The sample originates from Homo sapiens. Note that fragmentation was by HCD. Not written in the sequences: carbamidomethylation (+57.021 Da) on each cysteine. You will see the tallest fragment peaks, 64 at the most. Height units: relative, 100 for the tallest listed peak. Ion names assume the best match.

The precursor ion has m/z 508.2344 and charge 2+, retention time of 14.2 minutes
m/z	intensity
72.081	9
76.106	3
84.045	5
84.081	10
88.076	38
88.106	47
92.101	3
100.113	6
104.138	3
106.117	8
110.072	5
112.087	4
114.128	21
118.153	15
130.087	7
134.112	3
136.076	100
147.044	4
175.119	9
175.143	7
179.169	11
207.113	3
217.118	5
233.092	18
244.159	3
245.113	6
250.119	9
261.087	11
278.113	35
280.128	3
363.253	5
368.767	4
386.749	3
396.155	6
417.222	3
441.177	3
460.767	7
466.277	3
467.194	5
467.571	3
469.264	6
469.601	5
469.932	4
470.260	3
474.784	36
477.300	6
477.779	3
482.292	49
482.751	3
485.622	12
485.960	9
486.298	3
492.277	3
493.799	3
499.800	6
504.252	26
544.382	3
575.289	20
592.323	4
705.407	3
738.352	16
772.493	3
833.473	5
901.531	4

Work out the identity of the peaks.
y1+ +R: 175.12
y3+ +NQ: 417.22
y4+ +S: 504.25
y5+ +A: 575.29
y6+ +Y: 738.35
b2+ +YN: 278.11
b3+ +Y: 441.18
b2-NH3+: 261.09
a2+: 250.12
imm. Q-NH3: 84.05
imm. R-NH3: 112.09
imm. Y: 136.08

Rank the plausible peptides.
YNYASNQR
Posterior probability: 98%
Other possibilities: none in contention

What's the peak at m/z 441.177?
At m/z 441.177: b3+, corresponding to the first 3 residues (YNY), charge 1+.

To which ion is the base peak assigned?
Peak m/z 136.076 -> imm. Y: the immonium ion of tyrosine.

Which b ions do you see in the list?
b2 and b3.